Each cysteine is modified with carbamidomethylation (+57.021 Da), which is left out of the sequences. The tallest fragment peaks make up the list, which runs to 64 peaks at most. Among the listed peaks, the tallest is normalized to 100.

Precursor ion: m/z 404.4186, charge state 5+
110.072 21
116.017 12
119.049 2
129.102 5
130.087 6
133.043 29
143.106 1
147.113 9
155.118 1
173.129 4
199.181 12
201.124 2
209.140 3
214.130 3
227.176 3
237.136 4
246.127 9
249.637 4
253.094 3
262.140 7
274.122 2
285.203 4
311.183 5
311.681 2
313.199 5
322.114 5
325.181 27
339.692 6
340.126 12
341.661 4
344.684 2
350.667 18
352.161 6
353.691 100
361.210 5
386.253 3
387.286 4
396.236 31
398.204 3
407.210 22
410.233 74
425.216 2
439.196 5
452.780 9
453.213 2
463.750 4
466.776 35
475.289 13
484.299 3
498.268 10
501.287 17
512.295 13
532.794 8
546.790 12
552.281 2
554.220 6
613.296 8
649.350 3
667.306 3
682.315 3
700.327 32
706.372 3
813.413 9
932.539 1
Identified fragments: 147.11 is y(1) +K, 262.14 is y(2) +D, 361.21 is y(3) +V, 498.27 is y(4) +H, 249.64 is y(4)++, 613.30 is y(5) +D, 700.33 is y(6) +S, 350.67 is y(6)++, 813.41 is y(7) +L, 407.21 is y(7)++, 463.75 is y(8)++ +L, 214.13 is b(2) +RG, 313.20 is b(3) +V, 512.30 is b(6) +AGA, 649.35 is b(7) +H, 325.18 is b(7)++, 706.37 is b(8) +G, 353.69 is b(8)++, 410.23 is b(9)++ +L, 932.54 is b(10) +L, 466.78 is b(10)++, 546.79 is b(11)++ +C, 129.10 is y(1)-H2O, 130.09 is y(1)-NH3, 682.32 is y(6)-H2O, 341.66 is y(6)-H2O++, 398.20 is y(7)-H2O++, 344.68 is b(8)-H2O++, 285.20 is a(3), 484.30 is a(6), 173.13 is int LS-CO, 199.18 is int LL-CO, 201.12 is int LS, 209.14 is int HV-CO, 227.18 is int LL, 237.14 is int HV, 246.13 is int LC-CO, 253.09 is int DH, 274.12 is int LC, 322.11 is int SDH-H2O, 340.13 is int SDH, 352.16 is int DHV, 439.20 is int SDHV, 453.21 is int LSDH, 110.07 is immonium H, 133.04 is immonium C(cam)
ID: RGVAGAHGLLCLLSDHVDK
Estimated probability: 0.99
Modified residues: only the fixed ones
Elemental formula: C86H144N28O26S
Theoretical neutral mass: 2017.0527 Da
Mass error: +1.9 ppm
Share of listed intensity explained: 81%
Source protein: Glyoxylate reductase/hydroxypyruvate reductase (GRHPR, Q9UBQ7)
Order not shown by the fragments: R1-G2, A4-A6

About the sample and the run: Organism: Homo sapiens. Sample conditions: method: Q Exactive, LC-MS/MS. Which fragmentation method? HCD.